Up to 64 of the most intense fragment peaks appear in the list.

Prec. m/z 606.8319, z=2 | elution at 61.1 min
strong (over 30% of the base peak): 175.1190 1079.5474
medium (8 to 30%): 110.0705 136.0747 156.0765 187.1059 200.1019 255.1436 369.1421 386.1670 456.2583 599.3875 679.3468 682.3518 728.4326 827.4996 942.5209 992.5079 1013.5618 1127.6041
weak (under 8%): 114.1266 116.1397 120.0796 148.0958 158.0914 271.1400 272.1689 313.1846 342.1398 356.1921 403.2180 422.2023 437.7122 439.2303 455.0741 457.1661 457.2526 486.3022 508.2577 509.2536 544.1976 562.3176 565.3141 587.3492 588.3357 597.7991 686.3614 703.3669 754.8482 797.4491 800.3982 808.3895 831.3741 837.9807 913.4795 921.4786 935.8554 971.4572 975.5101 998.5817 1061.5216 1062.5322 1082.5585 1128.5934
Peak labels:
ion	m/z
y1	175.1190
y4	565.3141
y5	679.3468
y6	808.3895
y7	921.4786
y8	992.5079
y9	1079.5474
y1-NH3	158.0914
y9-H2O	1061.5216
y9-NH3	1062.5322
immonium Y	136.0747
Sequence: [Dimethyl:2H(4)]-TSALENYINR (90%)
PTMs: a deuterated dimethyl label on the N-terminus
Calculated monoisotopic mass: 1211.6448 Da
Source protein: U6 snRNA-associated Sm-like protein LSm8 (Lsm8, Q6ZWM4)
Organism: Mus musculus
Precursor neutral mass: 1211.649 Da

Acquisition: Sample species: Mus musculus. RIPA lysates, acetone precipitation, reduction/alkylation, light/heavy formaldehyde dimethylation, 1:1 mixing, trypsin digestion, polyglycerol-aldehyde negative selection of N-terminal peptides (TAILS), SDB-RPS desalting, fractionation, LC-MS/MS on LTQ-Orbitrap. Experimental condition: strain: C57BL/6; material: primary cortical neurons (embryonic, 7 days in vitro); medium: neurobasal medium with B27; extract: N-terminal peptide enrichment (TAILS); fraction: fraction 1. The protein sample was treated with trypsin for digestion. The peptide ions were fragmented by HCD; the mass spectrometer was LTQ Orbitrap.